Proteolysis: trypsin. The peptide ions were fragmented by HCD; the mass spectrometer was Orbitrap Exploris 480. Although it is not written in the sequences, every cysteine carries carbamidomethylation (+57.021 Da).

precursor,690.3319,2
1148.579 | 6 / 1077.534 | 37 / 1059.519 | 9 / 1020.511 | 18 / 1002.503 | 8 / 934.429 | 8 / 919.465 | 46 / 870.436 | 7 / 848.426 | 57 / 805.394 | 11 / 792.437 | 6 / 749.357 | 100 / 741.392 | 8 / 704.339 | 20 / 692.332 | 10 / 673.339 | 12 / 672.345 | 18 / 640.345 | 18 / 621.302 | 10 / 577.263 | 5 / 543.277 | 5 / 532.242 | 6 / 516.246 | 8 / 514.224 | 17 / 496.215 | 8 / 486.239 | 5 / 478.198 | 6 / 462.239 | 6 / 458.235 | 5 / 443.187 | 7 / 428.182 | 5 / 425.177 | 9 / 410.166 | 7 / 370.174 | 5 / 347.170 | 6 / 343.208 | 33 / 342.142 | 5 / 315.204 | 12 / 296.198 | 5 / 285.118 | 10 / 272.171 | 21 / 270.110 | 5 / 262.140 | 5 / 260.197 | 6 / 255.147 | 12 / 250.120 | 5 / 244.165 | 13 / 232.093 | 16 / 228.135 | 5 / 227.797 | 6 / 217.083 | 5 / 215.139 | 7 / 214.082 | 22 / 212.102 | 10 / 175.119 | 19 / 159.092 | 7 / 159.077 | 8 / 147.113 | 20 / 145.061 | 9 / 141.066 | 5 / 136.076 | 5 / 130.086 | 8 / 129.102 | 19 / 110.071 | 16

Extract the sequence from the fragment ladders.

The neutral mass is 1378.649 Da for the 2+ precursor at m/z 690.3319.

The y-ion series, read from the C-terminus, with a start of 19.018 (water plus a proton):
y1 175.119: +156.101 = R
y2 272.171: +97.052 = P
y3 343.208: +71.037 = A
y4 458.235: +115.027 = D
y5 621.302: +163.067 = Y
y6 692.332: +71.030 = A
y7 749.357: +57.025 = G
y8 848.426: +99.069 = V
y9 919.465: +71.039 = A
y10 1020.511: +101.046 = T
y11 1077.534: +57.023 = G
y12 1148.579: +71.045 = A
Interval from the last y ion to the full peptide (MH+): 231.08 = a gap, perhaps A + C(+57.02)

b series, N-terminal end first, starting from the mass of a proton (1.007):
b2 145.061: +144.054 = a gap, perhaps G + S
b3 232.093: +87.032 = S
b? 532.242: +300.149 = residues not identified by this step

Partial sequence: (144.054 Da)SAGTAVGAYDAPR.

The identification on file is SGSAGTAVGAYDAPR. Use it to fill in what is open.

SG accounts for the 144.054 gap (calc. 144.053).
Its calculated mass is 1378.648 Da, and the precursor gives 1378.649.

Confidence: 99%
Peak assignments:
175.119 y1
272.171 y2
343.208 y3
458.235 y4
621.302 y5
692.332 y6
749.357 y7
848.426 y8
919.465 y9
1020.511 y10
1077.534 y11
1148.579 y12
145.061 b2
232.093 b3
532.242 b7
255.147 y2-NH3
1002.503 y10-H2O
1059.519 y11-H2O
214.082 b3-H2O
285.118 b4-H2O
342.142 b5-H2O
443.187 b6-H2O
514.224 b7-H2O
141.066 int. SA-H2O
159.077 int. SA
228.135 int. AVG
136.076 immonium Y